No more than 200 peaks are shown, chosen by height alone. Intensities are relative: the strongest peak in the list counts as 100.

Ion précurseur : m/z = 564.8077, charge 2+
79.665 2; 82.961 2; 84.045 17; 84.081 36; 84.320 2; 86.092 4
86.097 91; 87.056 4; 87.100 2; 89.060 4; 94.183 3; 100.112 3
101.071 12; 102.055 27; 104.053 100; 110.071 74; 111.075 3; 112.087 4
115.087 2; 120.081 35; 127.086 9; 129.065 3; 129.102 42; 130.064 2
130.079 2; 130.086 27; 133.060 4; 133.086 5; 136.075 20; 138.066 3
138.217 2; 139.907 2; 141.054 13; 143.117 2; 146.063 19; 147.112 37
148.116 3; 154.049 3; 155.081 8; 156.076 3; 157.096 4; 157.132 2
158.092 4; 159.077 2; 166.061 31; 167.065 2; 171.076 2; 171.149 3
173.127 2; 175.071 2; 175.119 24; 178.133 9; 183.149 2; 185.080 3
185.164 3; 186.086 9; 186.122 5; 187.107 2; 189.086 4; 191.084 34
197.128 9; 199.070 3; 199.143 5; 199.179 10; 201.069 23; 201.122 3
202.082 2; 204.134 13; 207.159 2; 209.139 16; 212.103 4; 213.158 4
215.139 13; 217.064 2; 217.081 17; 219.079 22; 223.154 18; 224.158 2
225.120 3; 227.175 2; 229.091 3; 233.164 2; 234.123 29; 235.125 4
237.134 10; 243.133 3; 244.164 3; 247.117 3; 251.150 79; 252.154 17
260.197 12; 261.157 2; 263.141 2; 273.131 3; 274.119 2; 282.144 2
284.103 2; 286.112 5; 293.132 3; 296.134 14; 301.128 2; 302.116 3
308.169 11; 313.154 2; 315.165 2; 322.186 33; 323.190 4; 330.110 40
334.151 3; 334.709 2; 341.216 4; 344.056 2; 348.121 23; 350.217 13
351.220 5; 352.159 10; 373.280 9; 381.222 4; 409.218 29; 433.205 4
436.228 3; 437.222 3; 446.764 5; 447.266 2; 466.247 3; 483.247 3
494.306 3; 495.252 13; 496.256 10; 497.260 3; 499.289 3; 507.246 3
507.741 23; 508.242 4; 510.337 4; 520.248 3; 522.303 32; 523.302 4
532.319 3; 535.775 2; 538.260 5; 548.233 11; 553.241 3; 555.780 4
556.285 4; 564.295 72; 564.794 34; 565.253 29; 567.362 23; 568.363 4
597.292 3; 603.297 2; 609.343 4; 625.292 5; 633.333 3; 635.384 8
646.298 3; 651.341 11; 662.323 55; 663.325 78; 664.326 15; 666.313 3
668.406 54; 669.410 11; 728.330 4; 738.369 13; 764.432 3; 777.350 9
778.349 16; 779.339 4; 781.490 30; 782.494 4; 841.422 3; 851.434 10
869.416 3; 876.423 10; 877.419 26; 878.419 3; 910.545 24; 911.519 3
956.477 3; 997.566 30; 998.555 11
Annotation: 147.11 [y(1) +K], 260.20 [y(2) +I], 373.28 [y(3) +L], 510.34 [y(4) +H], 567.36 [y(5) +G], 668.41 [y(6) +T], 334.71 [y(6)++], 781.49 [y(7) +I], 910.55 [y(8) +E], 997.57 [y(9) +S], 499.29 [y(9)++], 219.08 [b(2) +MS], 348.12 [b(3) +E], 869.42 [b(8)], 129.10 [y(1)-H2O], 130.09 [y(1)-NH3], 446.76 [y(8)-H2O++], 201.07 [b(2)-H2O], 330.11 [b(3)-H2O], 191.08 [a(2)], 841.42 [a(8)], 296.13 [internal TGH], 308.17 [internal GHL], 409.22 [internal ITGH], 84.05 [E-H2O immonium], 84.08 [K-NH3 immonium], 86.10 [L/I immonium], 102.06 [E immonium], 104.05 [M immonium], 110.07 [H immonium], 87.10 [L/I immonium iso1], 111.08 [H immonium iso1], 148.12 [y(1) iso1], 447.27 [y(8)-H2O++ iso1], 568.36 [y(5) iso1], 669.41 [y(6) iso1], 782.49 [y(7) iso1]
Best hit: MSEITGHLIK
Reliability: high, 99%
Other possibilities: none
Modifications: none | Calculated monoisotopic mass: 1127.6009 Da | Error: -0.0 ppm | Explained intensity: 41% | Backbone bonds with an ion: 9 of 9 | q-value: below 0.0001 | Protein's organism: Mus musculus | Precursor neutral mass: 1127.601 Da | Order taken from the database: none

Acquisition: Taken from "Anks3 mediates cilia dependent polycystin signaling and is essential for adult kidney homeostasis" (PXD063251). The sample was taken from Mus musculus. Sample conditions: strain: Pkd1 flox/flox; Pax8rtTA; TetOCre; material: primary kidney cell culture; extract: anti-Anks3 immunoprecipitate, 75 kDa gel band. Digest: trypsin. The peptides were measured on Q Exactive Plus.